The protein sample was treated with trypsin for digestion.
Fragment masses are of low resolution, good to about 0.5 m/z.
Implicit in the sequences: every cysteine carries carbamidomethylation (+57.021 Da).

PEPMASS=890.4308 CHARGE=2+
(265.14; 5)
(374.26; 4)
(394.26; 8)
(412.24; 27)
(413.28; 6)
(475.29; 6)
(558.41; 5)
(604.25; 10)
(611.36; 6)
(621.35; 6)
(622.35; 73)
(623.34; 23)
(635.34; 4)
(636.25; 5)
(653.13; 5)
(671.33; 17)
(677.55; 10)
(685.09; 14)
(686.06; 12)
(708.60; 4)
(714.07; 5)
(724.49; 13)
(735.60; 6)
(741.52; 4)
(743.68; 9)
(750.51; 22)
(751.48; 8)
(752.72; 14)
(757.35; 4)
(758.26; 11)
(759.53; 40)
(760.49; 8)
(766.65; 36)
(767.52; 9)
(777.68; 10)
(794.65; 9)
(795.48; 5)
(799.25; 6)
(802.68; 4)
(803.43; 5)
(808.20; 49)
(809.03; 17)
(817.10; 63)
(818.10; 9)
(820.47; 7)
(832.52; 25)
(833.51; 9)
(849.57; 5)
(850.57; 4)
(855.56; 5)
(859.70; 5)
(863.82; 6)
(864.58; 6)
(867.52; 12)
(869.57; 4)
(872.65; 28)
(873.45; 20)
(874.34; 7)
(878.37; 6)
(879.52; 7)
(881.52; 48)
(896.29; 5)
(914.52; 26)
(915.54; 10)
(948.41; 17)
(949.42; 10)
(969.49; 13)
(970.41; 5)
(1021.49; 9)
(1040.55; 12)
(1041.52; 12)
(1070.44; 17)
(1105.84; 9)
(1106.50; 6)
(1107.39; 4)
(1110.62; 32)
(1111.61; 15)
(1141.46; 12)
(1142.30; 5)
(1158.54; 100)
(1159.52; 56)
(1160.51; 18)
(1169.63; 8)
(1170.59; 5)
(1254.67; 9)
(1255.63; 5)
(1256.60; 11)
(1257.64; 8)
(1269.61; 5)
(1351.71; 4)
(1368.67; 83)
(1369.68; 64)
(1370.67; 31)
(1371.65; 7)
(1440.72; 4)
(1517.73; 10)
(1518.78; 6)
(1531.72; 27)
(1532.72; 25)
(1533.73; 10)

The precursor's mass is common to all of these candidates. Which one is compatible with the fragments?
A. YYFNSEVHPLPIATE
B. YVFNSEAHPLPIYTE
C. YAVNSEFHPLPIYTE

Candidate B. A count of matched b and y ions gives 6 for A, 22 for B and 16 for C.

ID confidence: 0.99
Interpreted peaks:
- y3, 412.24
- y5, 622.35
- y7, 832.52
- y8, 969.49
- y9, 1040.55
- y10, 1169.63
- y11, 1256.60
- y12, 1370.67
- y13, 1517.73
- y13^2+, 759.53
- b5, 611.36
- b8, 948.41
- b10, 1158.54
- b11, 1255.63
- b12, 1368.67
- b12^2+, 685.09
- b13, 1531.72
- b13^2+, 766.65
- b14^2+, 817.10
- y3-18, 394.26
- y5-18, 604.25
- y13-18^2+, 750.51
- b10-17, 1141.46
- b12-17, 1351.71
- parent-18^2+, 881.52
- y3 isotope, 413.28
- y5 isotope, 623.34
- y7 isotope, 833.51
- b8 isotope, 949.42
- y8 isotope, 970.41
- b10-17 isotope, 1142.30
- b10 isotope, 1159.52
- y10 isotope, 1170.59
- y11 isotope, 1257.64
- b12 isotope, 1369.68
- y12 isotope, 1371.65
- y13 isotope, 1518.78
- b13 isotope, 1532.72